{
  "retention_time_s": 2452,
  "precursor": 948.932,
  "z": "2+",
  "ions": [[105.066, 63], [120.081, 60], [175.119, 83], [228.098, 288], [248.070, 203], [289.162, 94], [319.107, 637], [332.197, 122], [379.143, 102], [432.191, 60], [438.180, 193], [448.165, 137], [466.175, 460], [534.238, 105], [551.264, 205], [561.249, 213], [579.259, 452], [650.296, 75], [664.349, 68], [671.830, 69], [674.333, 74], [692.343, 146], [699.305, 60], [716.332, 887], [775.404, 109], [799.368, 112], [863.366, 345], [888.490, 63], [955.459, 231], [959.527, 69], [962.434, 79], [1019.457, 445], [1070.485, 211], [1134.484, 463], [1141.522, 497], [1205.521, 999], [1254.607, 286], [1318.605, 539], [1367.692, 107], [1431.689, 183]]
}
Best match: SC[Carbamidomethyl]AFLIADGVM[Oxidation]PSNENR
Match confidence: confident
Monoisotopic mass: 1895.8506 Da
Share of listed intensity explained: 91%
Cleavages seen: 12 of 16
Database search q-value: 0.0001
Neutral mass: 1895.849 Da
Annotated peaks:
- y1, 175.119
- y2, 289.162
- y6, 716.332
- y7, 863.366
- y8, 962.434
- y9, 1019.457
- y10, 1134.484
- y11, 1205.521
- y12, 1318.605
- y13, 1431.689
- b2, 248.070
- b3, 319.107
- b4, 466.175
- b5, 579.259
- b6, 692.343
- y6-NH3, 699.305
- y7-CH4SO, 799.368
- y9-CH4SO, 955.459
- y10-CH4SO, 1070.485
- y11-CH4SO, 1141.522
- y12-CH4SO, 1254.607
- y13-CH4SO, 1367.692
- b4-H2O, 448.165
- b5-H2O, 561.249
- b6-H2O, 674.333
- a4, 438.180
- a5, 551.264
- a6, 664.349
- int. AFL, 332.197
- int. C[Carbamidomethyl]AF, 379.143
- F immonium, 120.081

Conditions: Proteolysis: trypsin. Acquisition: HCD on Orbitrap Exploris 480.